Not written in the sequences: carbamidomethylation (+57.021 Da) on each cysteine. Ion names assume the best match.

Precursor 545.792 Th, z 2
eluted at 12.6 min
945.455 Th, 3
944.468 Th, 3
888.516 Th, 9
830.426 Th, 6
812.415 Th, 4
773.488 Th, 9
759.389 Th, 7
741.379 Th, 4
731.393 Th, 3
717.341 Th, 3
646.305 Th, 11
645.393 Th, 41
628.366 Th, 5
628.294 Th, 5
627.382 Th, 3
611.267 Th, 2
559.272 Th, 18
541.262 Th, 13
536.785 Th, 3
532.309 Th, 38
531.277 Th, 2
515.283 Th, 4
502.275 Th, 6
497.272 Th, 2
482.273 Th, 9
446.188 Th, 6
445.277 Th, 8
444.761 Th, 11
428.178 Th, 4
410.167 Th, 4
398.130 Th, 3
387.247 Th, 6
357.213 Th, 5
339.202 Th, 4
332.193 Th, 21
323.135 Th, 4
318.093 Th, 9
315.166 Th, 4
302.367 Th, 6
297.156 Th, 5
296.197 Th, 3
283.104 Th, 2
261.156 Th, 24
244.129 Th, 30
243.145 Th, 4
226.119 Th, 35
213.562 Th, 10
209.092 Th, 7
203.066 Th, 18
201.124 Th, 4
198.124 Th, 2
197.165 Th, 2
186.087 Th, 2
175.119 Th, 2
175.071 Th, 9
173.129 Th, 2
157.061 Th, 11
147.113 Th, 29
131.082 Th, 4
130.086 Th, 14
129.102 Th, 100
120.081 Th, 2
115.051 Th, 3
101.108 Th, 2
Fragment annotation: y1 +K = 147.11 | y2 +N = 261.16 | y3 +A = 332.19 | y4 +I = 445.28 | y5 +S = 532.31 | y6 +L = 645.39 | y7 +K = 773.49 | y7++ = 387.25 | y8 +D = 888.52 | y8++ = 444.76 | y9++ +D = 502.28 | b2 +SD = 203.07 | b3 +D = 318.09 | b4 +K = 446.19 | b5 +L = 559.27 | b6 +S = 646.31 | b7 +I = 759.39 | b8 +A = 830.43 | b9 +N = 944.47 | y1-H2O = 129.10 | y1-NH3 = 130.09 | y2-H2O = 243.15 | y2-NH3 = 244.13 | y3-NH3 = 315.17 | y5-NH3 = 515.28 | y6-H2O = 627.38 | y6-NH3 = 628.37 | b4-H2O = 428.18 | b5-H2O = 541.26 | b6-H2O = 628.29 | b7-H2O = 741.38 | b8-H2O = 812.42 | a2 = 175.07 | a5 = 531.28 | a7 = 731.39 | precursor-H2O++ = 536.79 | int. LS-CO = 173.13 | int. AN = 186.09 | int. LS = 201.12 | int. DKL = 357.21 | imm. K = 101.11
Putative peptide: SDDKLSIANK - confident, 99%
Mods: none
Chemical formula: C45H79N13O18
Intensity explained: 80%
Bonds covered: 9 of 9
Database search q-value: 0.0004
Measured neutral mass: 1089.569 Da
Residues the ladder does not order: none

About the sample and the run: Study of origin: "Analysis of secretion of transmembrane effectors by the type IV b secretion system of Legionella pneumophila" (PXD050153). Biological source: Legionella pneumophila. Digested with trypsin. The instrument was Q Exactive, and the fragmentation method was HCD.